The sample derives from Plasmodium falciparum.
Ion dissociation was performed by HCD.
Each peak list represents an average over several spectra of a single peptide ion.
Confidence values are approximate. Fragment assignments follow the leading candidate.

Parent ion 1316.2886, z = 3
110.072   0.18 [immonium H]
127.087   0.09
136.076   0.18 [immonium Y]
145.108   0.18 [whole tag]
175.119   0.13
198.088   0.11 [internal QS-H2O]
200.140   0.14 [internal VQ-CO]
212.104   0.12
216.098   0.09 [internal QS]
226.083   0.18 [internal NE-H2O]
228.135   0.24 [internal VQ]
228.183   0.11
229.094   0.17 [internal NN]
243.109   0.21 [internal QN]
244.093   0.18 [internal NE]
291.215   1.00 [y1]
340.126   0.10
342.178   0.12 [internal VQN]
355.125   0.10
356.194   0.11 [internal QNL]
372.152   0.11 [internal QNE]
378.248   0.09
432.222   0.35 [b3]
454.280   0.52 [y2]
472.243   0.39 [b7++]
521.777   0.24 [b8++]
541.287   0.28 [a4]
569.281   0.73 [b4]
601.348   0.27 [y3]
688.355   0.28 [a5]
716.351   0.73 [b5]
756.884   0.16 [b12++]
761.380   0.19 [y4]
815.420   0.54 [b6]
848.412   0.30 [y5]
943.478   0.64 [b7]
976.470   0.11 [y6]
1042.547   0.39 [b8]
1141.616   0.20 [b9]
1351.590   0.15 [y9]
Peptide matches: {"[iTRAQ4plex]-GTEHFVQVVQNEMQNLQNNLQSC[Carbamidomethyl]QQSC[Carbamidomethyl]FYK[iTRAQ4plex]": "secure"}
Theoretical neutral mass: 3945.8440 Da | Bonds covered: 15 of 29 | Order taken from the database: G1-E3, Q10-E12, M13-Q21, S22-Q24